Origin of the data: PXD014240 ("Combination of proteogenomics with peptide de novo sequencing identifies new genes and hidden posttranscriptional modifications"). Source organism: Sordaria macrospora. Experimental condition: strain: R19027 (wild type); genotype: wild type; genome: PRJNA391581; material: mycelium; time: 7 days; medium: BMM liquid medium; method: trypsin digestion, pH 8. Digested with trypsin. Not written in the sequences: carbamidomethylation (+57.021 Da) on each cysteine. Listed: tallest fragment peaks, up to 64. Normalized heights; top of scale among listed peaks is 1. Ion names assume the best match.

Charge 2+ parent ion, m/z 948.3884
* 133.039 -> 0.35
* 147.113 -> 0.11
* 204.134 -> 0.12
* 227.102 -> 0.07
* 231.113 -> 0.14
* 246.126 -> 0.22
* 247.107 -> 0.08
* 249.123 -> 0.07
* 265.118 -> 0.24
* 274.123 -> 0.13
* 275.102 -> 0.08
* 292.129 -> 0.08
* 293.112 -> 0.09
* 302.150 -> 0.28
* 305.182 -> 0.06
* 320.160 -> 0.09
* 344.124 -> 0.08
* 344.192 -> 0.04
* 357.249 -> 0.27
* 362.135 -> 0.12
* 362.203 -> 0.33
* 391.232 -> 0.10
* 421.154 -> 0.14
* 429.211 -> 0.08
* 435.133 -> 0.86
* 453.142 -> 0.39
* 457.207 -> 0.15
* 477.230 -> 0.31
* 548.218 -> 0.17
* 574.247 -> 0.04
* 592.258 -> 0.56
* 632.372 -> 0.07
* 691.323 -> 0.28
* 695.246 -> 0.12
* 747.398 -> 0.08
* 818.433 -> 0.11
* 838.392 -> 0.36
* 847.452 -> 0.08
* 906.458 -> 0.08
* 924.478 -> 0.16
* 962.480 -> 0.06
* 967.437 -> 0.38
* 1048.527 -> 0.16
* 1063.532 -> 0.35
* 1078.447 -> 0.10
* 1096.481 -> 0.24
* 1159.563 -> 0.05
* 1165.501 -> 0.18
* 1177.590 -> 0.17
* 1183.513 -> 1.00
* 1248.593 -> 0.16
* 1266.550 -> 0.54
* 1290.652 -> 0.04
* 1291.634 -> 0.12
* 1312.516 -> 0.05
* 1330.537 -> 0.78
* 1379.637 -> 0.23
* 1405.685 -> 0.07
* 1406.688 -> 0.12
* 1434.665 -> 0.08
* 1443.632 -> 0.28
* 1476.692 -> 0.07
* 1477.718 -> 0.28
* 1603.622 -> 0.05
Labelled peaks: y11 at 1183.513 | b3-H2O at 435.133 | y12 at 1330.537 | y6 at 592.258 | y12-CH4SO at 1266.550 | b3 at 453.142 | y9 at 967.437 | y8 at 838.392 | y4 at 362.203 | y5 at 477.230 | y7 at 691.323 | y13 at 1443.632 | y10 at 1096.481 | a2 at 265.118 | y13-CH4SO at 1379.637 | CI-CO internal at 246.126 | y11-H2O at 1165.501 | b4-H2O at 548.218 | CIM[+15.9949] internal at 421.154 | CI internal at 274.123 | y2 at 204.134 | b5-H2O at 695.246 | y1 at 147.113 | b2 at 293.112 | b2-H2O at 275.102 | y3 at 305.182 | y4-H2O at 344.192 | y6-H2O at 574.247
Ranked matches:
1) EYCIM[+15.9949]SEEFVDDGTGK, near certain, 99%
Theoretical neutral mass: 1894.7601 Da
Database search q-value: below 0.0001
From protein: Glutamate synthase [NADH] (SMACR_02431, A0A8S8ZNE8)
Protein positions: 1967-1982
Organism: Sordaria macrospora
Stretches of unproven order: E1-Y2
Looks chimeric with: FTAVADNITDTTQEQIK (2+, m/z 947.97): b2 at 249.123 | b3 at 320.160 | y7 at 847.452 | y8 at 962.480 | y11 at 1290.652 | y12 at 1405.685